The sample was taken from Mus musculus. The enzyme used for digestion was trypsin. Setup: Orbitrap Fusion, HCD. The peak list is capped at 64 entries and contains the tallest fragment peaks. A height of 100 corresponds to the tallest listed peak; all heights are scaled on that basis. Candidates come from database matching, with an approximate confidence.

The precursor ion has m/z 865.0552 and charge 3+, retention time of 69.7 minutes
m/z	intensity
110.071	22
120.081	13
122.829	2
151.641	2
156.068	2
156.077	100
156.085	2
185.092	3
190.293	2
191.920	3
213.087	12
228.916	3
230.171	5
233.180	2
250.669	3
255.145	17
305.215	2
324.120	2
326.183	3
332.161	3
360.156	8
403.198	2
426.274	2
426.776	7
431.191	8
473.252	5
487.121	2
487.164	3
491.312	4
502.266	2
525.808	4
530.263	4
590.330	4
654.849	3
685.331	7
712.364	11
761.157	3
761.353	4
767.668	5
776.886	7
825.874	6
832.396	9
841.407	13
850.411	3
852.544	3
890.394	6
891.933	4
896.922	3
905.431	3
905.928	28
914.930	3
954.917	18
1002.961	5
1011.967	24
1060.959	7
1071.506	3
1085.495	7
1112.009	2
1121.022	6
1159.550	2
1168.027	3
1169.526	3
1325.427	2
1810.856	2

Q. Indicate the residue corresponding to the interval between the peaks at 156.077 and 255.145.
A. The gap is 99.068, which matches valine (V), residue mass 99.068.

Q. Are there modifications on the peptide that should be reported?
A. Reportable modification: yes; a TMTpro tag on the N-terminus, a TMTpro tag on K1 and phosphorylation on S4.

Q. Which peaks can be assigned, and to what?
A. y(1) at 156.077, y(2) at 255.145, y(3) at 326.183, y(4) at 473.252, y(6) at 685.331, b(2) at 852.544, b(2)^2+ at 426.776, b(7)^2+ at 761.353, b(8)^2+ at 825.874, b(9)^2+ at 890.394, b(10)^2+ at 954.917, b(12)^2+ at 1060.959, b(4)-98^2+ at 525.808, b(5)-98^2+ at 590.330, b(6)-98^2+ at 654.849, b(7)-98^2+ at 712.364, b(8)-98^2+ at 776.886, b(9)-98^2+ at 841.407, b(10)-98 at 1810.856, b(10)-98^2+ at 905.928, b(12)-98^2+ at 1011.967, b(13)-98^2+ at 1085.495, b(14)-98^2+ at 1121.022, precursor-98^3+ at 832.396, internal-PD-28 at 185.092, internal-PD at 213.087, internal-PDF at 360.156, internal-PDFA at 431.191, internal-PDFAV at 530.263, immonium H at 110.071, immonium F at 120.081, whole tag at 305.215

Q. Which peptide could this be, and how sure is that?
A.
#1 (tmtpro)-K(tmtpro)DES(ph)EEDEEEPDFAVH | 99%

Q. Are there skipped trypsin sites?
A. 1 (after K1).